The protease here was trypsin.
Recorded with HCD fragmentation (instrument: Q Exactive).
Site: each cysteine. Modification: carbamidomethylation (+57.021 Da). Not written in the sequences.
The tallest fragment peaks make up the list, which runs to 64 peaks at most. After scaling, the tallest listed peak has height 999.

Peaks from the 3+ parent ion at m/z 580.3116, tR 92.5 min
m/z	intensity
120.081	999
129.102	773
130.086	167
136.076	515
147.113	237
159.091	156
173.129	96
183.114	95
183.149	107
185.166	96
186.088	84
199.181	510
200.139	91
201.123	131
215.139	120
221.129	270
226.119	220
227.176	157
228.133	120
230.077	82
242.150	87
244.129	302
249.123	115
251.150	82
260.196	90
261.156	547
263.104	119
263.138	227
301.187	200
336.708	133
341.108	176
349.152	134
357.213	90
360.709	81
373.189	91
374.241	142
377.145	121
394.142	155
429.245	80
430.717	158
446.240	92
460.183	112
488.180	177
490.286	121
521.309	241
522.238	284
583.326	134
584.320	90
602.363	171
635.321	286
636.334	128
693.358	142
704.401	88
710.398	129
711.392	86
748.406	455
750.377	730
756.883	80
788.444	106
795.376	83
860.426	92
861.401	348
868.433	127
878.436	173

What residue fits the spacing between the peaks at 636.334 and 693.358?
The interval measures 57.024 and matches glycine (G), residue mass 57.021.

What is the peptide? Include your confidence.
1. IIKDFMIQGGDFINK, 99%

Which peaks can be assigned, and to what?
{"y1": 147.113, "y2": 261.156, "y3": 374.241, "y4": 521.309, "y5": 636.334, "y6": 693.358, "y7": 750.377, "y8": 878.436, "y11 2+": 635.321, "y13 2+": 756.883, "b2": 227.176, "b6": 748.406, "y1-H2O": 129.102, "y1-NH3": 130.086, "y2-NH3": 244.129, "y3-NH3": 357.213, "y8-H2O": 860.426, "y8-NH3": 861.401, "y8-H2O 2+": 430.717, "a2": 199.181, "internal-QG": 186.088, "internal-IN-CO": 200.139, "internal-IN": 228.133, "internal-GGD": 230.077, "internal-IQ": 242.150, "internal-DF": 263.104, "internal-MIQ": 373.189, "internal-GGDF": 377.145, "internal-DFM": 394.142, "internal-KDFM": 522.238, "imm(F)": 120.081}

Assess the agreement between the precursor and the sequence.
Calculation gives m/z 580.3114, hence an error of +0.3 ppm.

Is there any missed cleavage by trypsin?
Yes; the enzyme missed 1, after K3.

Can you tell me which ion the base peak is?
m/z 120.081 is imm(F): the immonium ion of phenylalanine.